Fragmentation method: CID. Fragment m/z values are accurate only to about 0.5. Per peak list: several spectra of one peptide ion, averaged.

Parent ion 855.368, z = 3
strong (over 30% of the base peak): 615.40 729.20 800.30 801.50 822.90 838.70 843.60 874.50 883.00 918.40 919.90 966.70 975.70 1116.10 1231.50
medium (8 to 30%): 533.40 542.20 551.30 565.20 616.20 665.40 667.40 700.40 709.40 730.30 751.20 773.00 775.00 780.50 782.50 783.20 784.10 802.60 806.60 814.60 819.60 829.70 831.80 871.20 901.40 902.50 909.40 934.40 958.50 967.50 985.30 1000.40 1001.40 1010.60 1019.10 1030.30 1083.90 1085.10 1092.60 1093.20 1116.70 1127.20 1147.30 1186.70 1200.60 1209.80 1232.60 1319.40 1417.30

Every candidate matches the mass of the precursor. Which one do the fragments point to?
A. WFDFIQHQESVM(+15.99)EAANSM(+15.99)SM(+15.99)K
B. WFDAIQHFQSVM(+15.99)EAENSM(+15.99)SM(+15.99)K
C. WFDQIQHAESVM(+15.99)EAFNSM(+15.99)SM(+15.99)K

Best fit: A

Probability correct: 99%
Peak labels: 667.40 y12^2, 709.40 b11^2 or b5, 729.20 y6, 730.30 y6 iso1, 800.30 y7, 871.20 y8, 883.00 b14^2, 909.40 b15-H2O^2, 918.40 b15^2, 975.70 b16^2, 1000.40 y9, 1001.40 y9 iso1, 1019.10 b17^2, 1092.60 b18^2, 1116.10 y19^2, 1147.30 y10, 1200.60 b20-H2O^2, 1231.50 b9, 1232.60 b9 iso1